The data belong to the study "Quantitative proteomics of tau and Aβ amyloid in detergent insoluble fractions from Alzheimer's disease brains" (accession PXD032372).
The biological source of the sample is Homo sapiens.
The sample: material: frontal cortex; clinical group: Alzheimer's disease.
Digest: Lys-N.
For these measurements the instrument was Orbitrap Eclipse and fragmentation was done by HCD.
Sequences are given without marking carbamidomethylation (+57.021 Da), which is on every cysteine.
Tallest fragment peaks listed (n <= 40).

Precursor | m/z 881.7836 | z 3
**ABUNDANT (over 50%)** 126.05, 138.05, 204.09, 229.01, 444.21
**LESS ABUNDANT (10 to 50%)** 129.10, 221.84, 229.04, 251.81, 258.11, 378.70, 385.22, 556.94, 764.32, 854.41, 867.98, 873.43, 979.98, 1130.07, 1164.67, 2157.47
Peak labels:
y(4): 444.21
y(21)²⁺: 1130.07
b(3) +KQQ: 385.22
b(16)²⁺: 873.43
b(18)²⁺ +NV: 979.98
y(2)-H2O: 258.11
Candidate sequences:
* KQQPEPASELGHSLNENVLKPAQE - 0.60